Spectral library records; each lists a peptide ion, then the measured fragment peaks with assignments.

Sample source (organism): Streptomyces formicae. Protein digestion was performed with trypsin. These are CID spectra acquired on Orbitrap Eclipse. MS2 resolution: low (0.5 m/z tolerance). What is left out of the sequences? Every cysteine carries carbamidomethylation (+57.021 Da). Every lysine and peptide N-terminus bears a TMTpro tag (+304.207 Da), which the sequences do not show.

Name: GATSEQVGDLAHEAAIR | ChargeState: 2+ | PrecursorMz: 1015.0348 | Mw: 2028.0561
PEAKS
<362.16, 4> = b1 / <430.30, 15> = y4 / <433.33, 6> = b2 / <534.46, 10> = b3 / <559.44, 5> = y5 / <696.48, 16> = y6 / <750.30, 13> = b5 / <767.31, 11> = y7 / <798.74, 6> / <835.93, 6> = b14^2+ /
<853.00, 10> / <862.40, 7> / <864.46, 5> / <871.36, 6> / <878.46, 29> = b6 / <880.52, 100> = y8 / <881.42, 8> = y8 iso1 / <906.76, 8> / <927.91, 5> / <960.73, 6> /
<977.51, 35> = b7 / <984.90, 9> / <993.04, 10> / <993.54, 4> / <995.54, 11> = y9 / <997.08, 10> / <997.57, 7> / <1006.03, 8> = precursor-H2O^2+ / <1034.49, 7> / <1052.52, 49> = y10 /
<1053.46, 4> = y10 iso1 / <1131.53, 6> = b9-H2O / <1148.08, 4> / <1149.53, 77> = b9 / <1150.36, 10> = b9 iso1 / <1151.56, 23> = y11 / <1262.78, 11> = b10 / <1279.68, 36> = y12 / <1333.64, 25> = b11 / <1390.69, 4> = y13-H2O /
<1408.45, 4> / <1408.77, 10> = y13 / <1470.57, 7> / <1495.73, 18> = y14 / <1496.53, 4> / <1496.97, 6> / <1571.79, 5> = a13 / <1596.83, 23> = y15 / <1597.77, 10> = y15 iso1 / <1599.75, 23> = b13 /
<1741.81, 8> = b15 / <1796.84, 8> / <1797.93, 6> / <1836.90, 5> = b16-H2O / <1850.77, 11> / <1854.80, 12> = b16 / <1855.31, 4> / <1855.91, 7> / <1867.86, 47> / <1868.93, 66> /
<1869.81, 21> / <1870.55, 4> / <1873.07, 8> / <1873.90, 8>
Assignment confidence: 99%